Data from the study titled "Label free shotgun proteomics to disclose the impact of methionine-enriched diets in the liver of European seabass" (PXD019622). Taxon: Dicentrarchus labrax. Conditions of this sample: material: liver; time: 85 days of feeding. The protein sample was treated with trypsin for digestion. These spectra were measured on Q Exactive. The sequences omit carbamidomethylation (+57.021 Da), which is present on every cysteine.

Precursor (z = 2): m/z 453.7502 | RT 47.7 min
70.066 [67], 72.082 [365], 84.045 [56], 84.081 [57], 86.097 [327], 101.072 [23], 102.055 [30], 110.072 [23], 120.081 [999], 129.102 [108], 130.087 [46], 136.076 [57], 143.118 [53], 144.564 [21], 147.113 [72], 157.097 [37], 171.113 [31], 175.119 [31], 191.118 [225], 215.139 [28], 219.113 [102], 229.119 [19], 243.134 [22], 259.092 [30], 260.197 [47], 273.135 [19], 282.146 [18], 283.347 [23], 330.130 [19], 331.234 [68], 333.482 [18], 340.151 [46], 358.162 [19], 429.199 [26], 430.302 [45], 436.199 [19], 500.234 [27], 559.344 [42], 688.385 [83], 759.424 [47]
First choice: FAEEVALK
How sure: 99%
Not ruled out: none
PTMs: none; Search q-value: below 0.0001; Measured neutral mass: 905.486 Da; Order not shown by the fragments: none
Assignments:
m/z 147.11: y1
m/z 260.20: y2
m/z 331.23: y3
m/z 430.30: y4
m/z 559.34: y5
m/z 688.39: y6
m/z 759.42: y7
m/z 219.11: b2
m/z 129.10: y1-18
m/z 130.09: y1-17
m/z 191.12: a2
m/z 143.12: internal VA-28
m/z 171.11: internal VA
m/z 229.12: internal EV
m/z 259.09: internal EE
m/z 330.13: internal AEE
m/z 340.15: internal EEV-18
m/z 358.16: internal EEV
m/z 429.20: internal AEEV
m/z 72.08: imm V
m/z 84.05: imm E-18
m/z 84.08: imm K-17
m/z 86.10: imm L/I
m/z 102.06: imm E
m/z 120.08: imm F